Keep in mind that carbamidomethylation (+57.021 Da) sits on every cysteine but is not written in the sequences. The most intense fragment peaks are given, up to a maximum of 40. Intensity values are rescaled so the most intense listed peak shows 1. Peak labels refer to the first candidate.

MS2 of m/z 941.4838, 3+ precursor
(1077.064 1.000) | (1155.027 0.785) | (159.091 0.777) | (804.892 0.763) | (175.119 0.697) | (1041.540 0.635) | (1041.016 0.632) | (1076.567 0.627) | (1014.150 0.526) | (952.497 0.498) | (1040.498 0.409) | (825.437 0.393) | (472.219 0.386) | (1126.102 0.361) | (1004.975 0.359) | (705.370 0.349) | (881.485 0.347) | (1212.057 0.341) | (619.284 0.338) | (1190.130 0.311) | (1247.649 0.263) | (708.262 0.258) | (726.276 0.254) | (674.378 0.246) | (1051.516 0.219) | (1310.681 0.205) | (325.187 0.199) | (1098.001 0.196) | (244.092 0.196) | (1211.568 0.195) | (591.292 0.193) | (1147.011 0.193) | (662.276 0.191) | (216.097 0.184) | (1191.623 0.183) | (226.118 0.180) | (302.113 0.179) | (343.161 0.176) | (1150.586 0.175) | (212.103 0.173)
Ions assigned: 175.119 y_1; 674.378 y_12++; 881.485 y_16++; 1076.567 y_20++; 1126.102 y_21++; 1190.130 y_23++; 1247.649 y_24++; 244.092 int DGA; 343.161 int DGAV; 159.091 immonium W; 1077.064 y_20++ iso1
Sequence: AAWDGAVAGFDAVLMPTAPILPPDRDR (probable)
Mods: none
Formula: C127H196N34O37S
Mass error: +2.6 ppm
Share of listed intensity explained: 34%
Backbone bonds with an ion: 7 of 26
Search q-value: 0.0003
Protein match: Amidase family protein (SPO3418, Q5LMZ4)
Residues: 351-377
Neutral mass: 2821.430 Da

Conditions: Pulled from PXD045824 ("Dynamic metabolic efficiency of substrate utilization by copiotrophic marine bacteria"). Organisms in this study: Alteromonas macleodii and Ruegeria pomeroyi DSS-3. Sample details: strain: DSS-3; material: cells; medium: glucose + acetate. Digestion protease: trypsin. Measurements were performed with Orbitrap Fusion as the instrument.